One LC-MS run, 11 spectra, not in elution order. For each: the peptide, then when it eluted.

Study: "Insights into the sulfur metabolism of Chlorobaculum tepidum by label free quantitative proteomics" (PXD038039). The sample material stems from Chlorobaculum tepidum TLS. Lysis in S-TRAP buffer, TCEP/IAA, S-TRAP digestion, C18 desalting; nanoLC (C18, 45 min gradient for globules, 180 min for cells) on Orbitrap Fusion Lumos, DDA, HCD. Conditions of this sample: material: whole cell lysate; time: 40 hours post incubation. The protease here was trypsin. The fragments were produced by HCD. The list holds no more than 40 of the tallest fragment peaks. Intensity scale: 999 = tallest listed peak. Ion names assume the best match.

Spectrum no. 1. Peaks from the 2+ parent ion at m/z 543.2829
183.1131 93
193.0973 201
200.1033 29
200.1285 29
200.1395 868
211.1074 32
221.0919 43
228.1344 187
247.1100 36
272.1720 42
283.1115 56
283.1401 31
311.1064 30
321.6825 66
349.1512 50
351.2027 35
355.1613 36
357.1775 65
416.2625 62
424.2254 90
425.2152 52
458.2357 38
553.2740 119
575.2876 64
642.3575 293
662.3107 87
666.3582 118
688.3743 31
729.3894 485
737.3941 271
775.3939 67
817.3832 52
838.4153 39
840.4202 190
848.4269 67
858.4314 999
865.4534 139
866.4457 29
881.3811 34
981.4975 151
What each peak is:
ion	m/z
y3	416.2625
y5	642.3575
y5++	321.6825
y6	729.3894
y7	858.4314
b2	228.1344
b3	357.1775
y7-H2O	840.4202
b2-NH3	211.1074
a2	200.1395
internal PEQ	355.1613
Rank 1: NIESPEQLR (firm)
Likely also present: GYQALQSYR, 2+, precursor 543.27. Ions: b2 221.0919, b3 349.1512, y3 425.2152, y4 553.2740, y5 666.3582, y6 737.3941, y7 865.4534
Retention time: 64.5 min

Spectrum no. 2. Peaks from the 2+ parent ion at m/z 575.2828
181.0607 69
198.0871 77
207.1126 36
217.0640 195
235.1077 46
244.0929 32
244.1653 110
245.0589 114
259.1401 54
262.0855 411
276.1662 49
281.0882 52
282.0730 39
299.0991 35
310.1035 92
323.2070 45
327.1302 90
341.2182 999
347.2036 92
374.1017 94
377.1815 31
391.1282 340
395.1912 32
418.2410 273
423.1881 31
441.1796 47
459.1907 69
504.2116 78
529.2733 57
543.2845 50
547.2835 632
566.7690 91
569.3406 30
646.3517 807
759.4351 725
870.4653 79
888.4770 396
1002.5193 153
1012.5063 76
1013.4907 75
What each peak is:
ion	m/z
y2	276.1662
y3	347.2036
y4	418.2410
y5	547.2835
y6	646.3517
y7	759.4351
y8	888.4770
y9	1002.5193
b2	262.0855
b3	391.1282
b4	504.2116
y2-NH3	259.1401
y5-H2O	529.2733
y8-H2O	870.4653
b2-CH4SO	198.0871
b2-NH3	245.0589
b3-CH4SO	327.1302
b3-NH3	374.1017
p-CH4SO++	543.2845
p-NH3++	566.7690
internal NE	244.0929
Rank 1: M[Oxidation]NELVEAATR (firm)
Retention time: 66.0 min

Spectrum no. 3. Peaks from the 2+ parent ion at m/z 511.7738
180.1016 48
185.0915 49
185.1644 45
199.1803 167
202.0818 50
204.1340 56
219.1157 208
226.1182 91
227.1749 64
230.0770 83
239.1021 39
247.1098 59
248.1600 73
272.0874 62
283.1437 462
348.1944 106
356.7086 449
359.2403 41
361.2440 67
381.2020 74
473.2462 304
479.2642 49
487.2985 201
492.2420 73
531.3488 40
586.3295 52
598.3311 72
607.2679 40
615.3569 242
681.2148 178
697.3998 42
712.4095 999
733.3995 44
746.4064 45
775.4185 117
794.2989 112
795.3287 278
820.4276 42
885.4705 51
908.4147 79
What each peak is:
ion	m/z
y3	359.2403
y4	487.2985
y5	615.3569
y6	712.4095
y6++	356.7086
y5-NH3	598.3311
y6-NH3++	348.1944
a2	283.1437
internal PQ	226.1182
Rank 1: YFPQQAIR (firm)
Likely also present: ILGMDTESR, 2+, precursor 511.25. Ions: b2 227.1749, y4 492.2420, y5 607.2679, y7 795.3287, y8 908.4147
Retention time: 75.4 min

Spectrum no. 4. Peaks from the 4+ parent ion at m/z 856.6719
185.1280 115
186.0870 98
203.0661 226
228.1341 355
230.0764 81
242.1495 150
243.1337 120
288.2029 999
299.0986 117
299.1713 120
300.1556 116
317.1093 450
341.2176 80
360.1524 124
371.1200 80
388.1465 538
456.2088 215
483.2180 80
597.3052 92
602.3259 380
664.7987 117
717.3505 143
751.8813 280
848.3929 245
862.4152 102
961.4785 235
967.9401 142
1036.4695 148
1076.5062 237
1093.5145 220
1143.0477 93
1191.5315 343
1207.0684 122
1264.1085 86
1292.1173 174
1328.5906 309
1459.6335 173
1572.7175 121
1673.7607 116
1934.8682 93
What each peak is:
ion	m/z
y2	288.2029
y5	602.3259
y6	717.3505
y7	848.3929
y8	961.4785
y9	1076.5062
y10	1191.5315
y11	1328.5906
y11++	664.7987
y12	1459.6335
y13	1572.7175
y14	1673.7607
y16	1934.8682
y16++	967.9401
y17++	1036.4695
y20++	1207.0684
y22++	1292.1173
b2	203.0661
b3	317.1093
b4	388.1465
b3-H2O	299.0986
b4-NH3	371.1200
b5-H2O	483.2180
a4	360.1524
internal AL	185.1280
internal NA	186.0870
internal GVA	228.1341
internal DN	230.0764
internal ALG	242.1495
internal IE	243.1337
internal NAL	299.1713
internal GIE	300.1556
internal ALGV	341.2176
Rank 1: SDNALGVALGIEVLHNFTLMHDDIMDQADLR (firm)
Retention time: 189.6 min

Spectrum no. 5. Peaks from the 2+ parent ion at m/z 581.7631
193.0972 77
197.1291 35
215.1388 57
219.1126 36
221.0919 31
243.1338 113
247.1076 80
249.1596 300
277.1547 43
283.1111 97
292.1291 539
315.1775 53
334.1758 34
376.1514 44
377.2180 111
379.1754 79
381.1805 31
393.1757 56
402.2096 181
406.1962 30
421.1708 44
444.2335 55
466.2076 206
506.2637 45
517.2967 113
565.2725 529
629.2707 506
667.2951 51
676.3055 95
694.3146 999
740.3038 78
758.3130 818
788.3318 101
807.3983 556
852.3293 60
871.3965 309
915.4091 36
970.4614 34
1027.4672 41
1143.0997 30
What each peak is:
ion	m/z
y3	379.1754
y4	466.2076
y5	629.2707
y6	758.3130
y7	871.3965
b3	292.1291
y3-CH4SO	315.1775
y4-CH4SO	402.2096
y5-CH4SO	565.2725
y6-CH4SO	694.3146
y6-H2O	740.3038
y7-CH4SO	807.3983
y8-CH4SO	970.4614
internal GYI	334.1758
internal YIE	406.1962
Rank 1: AGYIEYSGM[Oxidation]R (firm)
Retention time: 61.2 min

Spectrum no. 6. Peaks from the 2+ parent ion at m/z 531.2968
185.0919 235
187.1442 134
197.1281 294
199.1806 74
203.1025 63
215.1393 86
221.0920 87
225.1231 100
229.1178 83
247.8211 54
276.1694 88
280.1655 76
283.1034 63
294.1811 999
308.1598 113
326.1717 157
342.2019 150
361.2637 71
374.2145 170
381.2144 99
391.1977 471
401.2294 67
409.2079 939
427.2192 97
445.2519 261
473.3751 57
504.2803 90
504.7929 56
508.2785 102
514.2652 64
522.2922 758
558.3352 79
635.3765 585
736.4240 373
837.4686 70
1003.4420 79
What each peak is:
ion	m/z
y2	294.1811
y3	409.2079
y4	522.2922
y5	635.3765
y6	736.4240
y7	837.4686
b2	225.1231
b3	326.1717
b4	427.2192
y2-H2O	276.1694
y3-H2O	391.1977
y4-H2O	504.2803
b3-H2O	308.1598
a2	197.1281
internal TT-H2O	185.0919
internal LT-CO	187.1442
internal TT	203.1025
internal LT	215.1393
internal LD	229.1178
internal LLD	342.2019
Rank 1: [Gln->pyro-Glu]-QLTTLLDFK (firm)
Retention time: 174.0 min

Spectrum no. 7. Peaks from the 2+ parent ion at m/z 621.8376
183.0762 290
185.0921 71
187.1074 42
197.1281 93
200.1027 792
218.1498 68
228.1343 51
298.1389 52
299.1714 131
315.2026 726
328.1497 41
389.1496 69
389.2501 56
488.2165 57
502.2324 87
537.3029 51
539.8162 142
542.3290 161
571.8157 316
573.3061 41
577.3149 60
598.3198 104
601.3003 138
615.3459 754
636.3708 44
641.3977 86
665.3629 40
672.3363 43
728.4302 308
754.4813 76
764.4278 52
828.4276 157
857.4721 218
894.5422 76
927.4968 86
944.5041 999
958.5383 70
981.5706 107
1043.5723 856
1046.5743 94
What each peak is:
ion	m/z
y3	389.2501
y5	615.3459
y6	728.4302
y7	857.4721
y8	944.5041
y9	1043.5723
b2	200.1027
b3	299.1714
y5-NH3	598.3198
y10-H2O++	577.3149
b2-NH3	183.0762
internal VS	187.1074
internal QV	228.1343
internal PET	328.1497
Rank 1: AQVSEIPETIR (firm)
Likely also present: VPSGM[Oxidation]LVAGVPAK, 2+, precursor 621.35. Ions: b2 197.1281, y2 218.1498, y3 315.2026, b5 488.2165, y6 542.3290, b6 601.3003, y7 641.3977, y8 754.4813, b9 828.4276, b10 927.4968, y10 958.5383
Retention time: 84.5 min

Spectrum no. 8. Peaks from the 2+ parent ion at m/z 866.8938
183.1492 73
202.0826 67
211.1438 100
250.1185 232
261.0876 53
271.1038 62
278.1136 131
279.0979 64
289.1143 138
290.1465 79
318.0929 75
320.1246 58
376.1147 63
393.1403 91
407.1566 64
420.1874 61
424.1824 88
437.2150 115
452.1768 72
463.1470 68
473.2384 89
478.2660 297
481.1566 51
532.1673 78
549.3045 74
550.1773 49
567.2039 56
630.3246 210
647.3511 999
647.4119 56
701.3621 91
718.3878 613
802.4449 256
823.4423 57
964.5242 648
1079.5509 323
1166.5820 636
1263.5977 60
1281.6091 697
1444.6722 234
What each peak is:
ion	m/z
y2	290.1465
y3	437.2150
y5	647.3511
y6	718.3878
y8	964.5242
y9	1079.5509
y10	1166.5820
y11	1281.6091
y12	1444.6722
b3	289.1143
b4	452.1768
b5	567.2039
y3-NH3	420.1874
y5-NH3	630.3246
y6-NH3	701.3621
y11-H2O	1263.5977
b3-H2O	271.1038
b5-NH3	550.1773
a4	424.1824
internal PL-CO	183.1492
internal SN	202.0826
internal PL	211.1438
internal NY-CO	250.1185
internal NY	278.1136
internal YD	279.0979
internal DSD	318.0929
internal NYD	393.1403
internal PLFD	473.2384
internal YDSD	481.1566
Rank 1: SSNYDSDVFAPLFDR (firm)
Retention time: 150.3 min

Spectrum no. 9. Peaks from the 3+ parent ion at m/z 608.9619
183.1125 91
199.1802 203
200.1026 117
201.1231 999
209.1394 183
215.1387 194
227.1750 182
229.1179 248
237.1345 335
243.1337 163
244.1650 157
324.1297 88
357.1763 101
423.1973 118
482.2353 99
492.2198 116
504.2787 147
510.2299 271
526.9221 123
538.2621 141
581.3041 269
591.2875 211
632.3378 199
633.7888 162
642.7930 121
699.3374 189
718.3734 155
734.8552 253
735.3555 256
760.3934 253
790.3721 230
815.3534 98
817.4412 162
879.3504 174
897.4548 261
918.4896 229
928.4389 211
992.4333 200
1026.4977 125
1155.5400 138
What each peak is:
ion	m/z
y4	504.2787
y5	632.3378
y6	760.3934
y7	897.4548
y8	1026.4977
y9	1155.5400
y10++	642.7930
y11++	699.3374
y12++	734.8552
b2	229.1179
b3	357.1763
y10-H2O++	633.7888
y13-NH3++	790.3721
a2	201.1231
internal QA	200.1026
internal LE-CO	215.1387
internal LE	243.1337
y12++ iso1	735.3555
Rank 1: DLQALEEEHQQSIER (firm)
Retention time: 81.7 min

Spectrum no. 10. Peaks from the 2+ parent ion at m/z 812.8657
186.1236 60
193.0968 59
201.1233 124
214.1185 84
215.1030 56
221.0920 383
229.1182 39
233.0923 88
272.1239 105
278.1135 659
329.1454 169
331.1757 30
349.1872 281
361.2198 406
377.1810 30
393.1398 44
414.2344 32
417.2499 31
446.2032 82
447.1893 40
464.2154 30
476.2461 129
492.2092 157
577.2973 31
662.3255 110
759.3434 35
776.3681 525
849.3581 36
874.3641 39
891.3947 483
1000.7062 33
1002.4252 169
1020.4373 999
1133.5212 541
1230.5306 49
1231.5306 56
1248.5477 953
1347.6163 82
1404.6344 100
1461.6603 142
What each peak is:
ion	m/z
y3	361.2198
y4	476.2461
y5	662.3255
y6	776.3681
y7	891.3947
y7++	446.2032
y8	1020.4373
y9	1133.5212
y10	1248.5477
y11	1347.6163
y12	1404.6344
y13	1461.6603
b2	221.0920
b3	278.1135
b4	377.1810
b5	492.2092
b8	849.3581
y6-NH3	759.3434
y7-NH3	874.3641
y8-H2O	1002.4252
y10-H2O	1230.5306
y10-NH3	1231.5306
a2	193.0968
a4	349.1872
a5	464.2154
internal DI-CO	201.1233
internal GGV	214.1185
internal VD	215.1030
internal DI	229.1182
internal GVD	272.1239
internal GGVD	329.1454
Rank 1: YGGVDIEDNWDSVR (firm)
Retention time: 112.7 min

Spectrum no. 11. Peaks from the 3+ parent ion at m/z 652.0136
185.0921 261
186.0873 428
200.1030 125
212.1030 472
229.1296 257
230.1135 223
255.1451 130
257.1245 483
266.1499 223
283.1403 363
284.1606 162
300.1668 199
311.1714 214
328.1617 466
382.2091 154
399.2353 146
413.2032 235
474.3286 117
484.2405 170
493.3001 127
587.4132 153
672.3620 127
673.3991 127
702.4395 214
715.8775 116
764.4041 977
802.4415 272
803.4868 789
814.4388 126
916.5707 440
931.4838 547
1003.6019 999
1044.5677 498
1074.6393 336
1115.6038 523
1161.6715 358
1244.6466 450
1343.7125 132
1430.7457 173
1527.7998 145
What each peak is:
ion	m/z
y5	673.3991
y6	802.4415
y7	931.4838
y8	1044.5677
y9	1115.6038
y10	1244.6466
y11	1343.7125
y11++	672.3620
y12	1430.7457
y12++	715.8775
y13	1527.7998
y13++	764.4041
b3	186.0873
b4	257.1245
b5	328.1617
a4	229.1296
a5	300.1668
internal PS	185.0921
internal GAA	200.1030
internal VPS-H2O	266.1499
internal VPS	284.1606
internal PSVE	413.2032
internal PSVEA	484.2405
Rank 1: AGGAAVPSVEALEEEIKQR (firm)
Likely also present: AASASLTDLTLLK, 2+, precursor 652.38. Ions: b3 230.1135, y4 474.3286, y5 587.4132, y6 702.4395, y7 803.4868, y8 916.5707, y9 1003.6019, y10 1074.6393, y11 1161.6715
Retention time: 133.5 min